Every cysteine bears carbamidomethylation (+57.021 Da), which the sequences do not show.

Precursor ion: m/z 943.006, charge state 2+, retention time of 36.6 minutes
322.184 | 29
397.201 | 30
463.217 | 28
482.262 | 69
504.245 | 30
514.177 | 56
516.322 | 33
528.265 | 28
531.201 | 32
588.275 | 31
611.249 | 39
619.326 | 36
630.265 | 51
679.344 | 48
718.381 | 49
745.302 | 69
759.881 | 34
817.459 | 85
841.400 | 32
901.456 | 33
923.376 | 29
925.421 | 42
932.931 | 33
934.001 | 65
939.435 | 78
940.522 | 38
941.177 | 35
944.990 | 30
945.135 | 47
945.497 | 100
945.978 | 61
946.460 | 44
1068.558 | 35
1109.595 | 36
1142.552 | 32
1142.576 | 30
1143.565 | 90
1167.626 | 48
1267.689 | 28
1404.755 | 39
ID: SPPSLHVVYINTSLETK (85%); alternatively another sequence or form (15%)
Mods: none | Formula: C85H137N21O27 | Backbone bonds with an ion: 4 of 16 | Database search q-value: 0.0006 | Order not shown by the fragments: S1-L5, Y9-K17
Fragment annotation:
322.184 | 29 "none"
397.201 | 30 "none"
463.217 | 28 "none"
482.262 | 69 "b5"
504.245 | 30 "none"
514.177 | 56 "none"
516.322 | 33 "none"
528.265 | 28 "none"
531.201 | 32 "none"
588.275 | 31 "none"
611.249 | 39 "none"
619.326 | 36 "b6"
630.265 | 51 "none"
679.344 | 48 "none"
718.381 | 49 "none"
745.302 | 69 "none"
759.881 | 34 "none"
817.459 | 85 "b8"
841.400 | 32 "none"
901.456 | 33 "none"
923.376 | 29 "none"
925.421 | 42 "none"
932.931 | 33 "none"
934.001 | 65 "precursor-H2O 2+"
939.435 | 78 "none"
940.522 | 38 "none"
941.177 | 35 "none"
944.990 | 30 "none"
945.135 | 47 "none"
945.497 | 100 "none"
945.978 | 61 "none"
946.460 | 44 "none"
1068.558 | 35 "y9"
1109.595 | 36 "none"
1142.552 | 32 "none"
1142.576 | 30 "none"
1143.565 | 90 "none"
1167.626 | 48 "y10"
1267.689 | 28 "none"
1404.755 | 39 "none"

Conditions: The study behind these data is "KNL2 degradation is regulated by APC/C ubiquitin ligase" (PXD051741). The specimen is from Arabidopsis thaliana. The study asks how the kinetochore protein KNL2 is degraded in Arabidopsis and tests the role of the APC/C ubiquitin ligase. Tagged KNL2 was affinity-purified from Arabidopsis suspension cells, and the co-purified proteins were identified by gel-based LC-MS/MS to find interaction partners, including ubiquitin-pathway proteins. The protease here was trypsin. The measurements were made on maXis.